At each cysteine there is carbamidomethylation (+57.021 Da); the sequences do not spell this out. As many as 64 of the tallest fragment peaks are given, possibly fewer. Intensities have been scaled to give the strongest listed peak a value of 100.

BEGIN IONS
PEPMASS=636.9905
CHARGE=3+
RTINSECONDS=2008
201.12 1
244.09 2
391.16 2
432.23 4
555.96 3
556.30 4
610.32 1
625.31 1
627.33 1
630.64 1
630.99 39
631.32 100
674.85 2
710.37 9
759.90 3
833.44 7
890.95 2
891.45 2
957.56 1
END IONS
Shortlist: {"QDFVAEKLDQQFRER": "very high"}
Formula: C83H129N25O27; Bonds covered: 7 of 14; Measured neutral mass: 1907.950 Da; Stretches of unproven order: K7-D9, Q10-R15
Explained peaks: b2 at 244.09; b3 at 391.16; y6++ at 432.23; y13+++ at 555.96; y13+++ isotope at 556.30; y9++ at 610.32; prec-H2O+++ at 630.99; prec-NH3+++ at 631.32; y10++ at 674.85; y11++ at 710.37; y12++ at 759.90; y13++ at 833.44; y14++ at 890.95; y14++ isotope at 891.45

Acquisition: The sample: run type: standard. Precursor fragmentation: HCD. Origin: chemical peptide synthesis.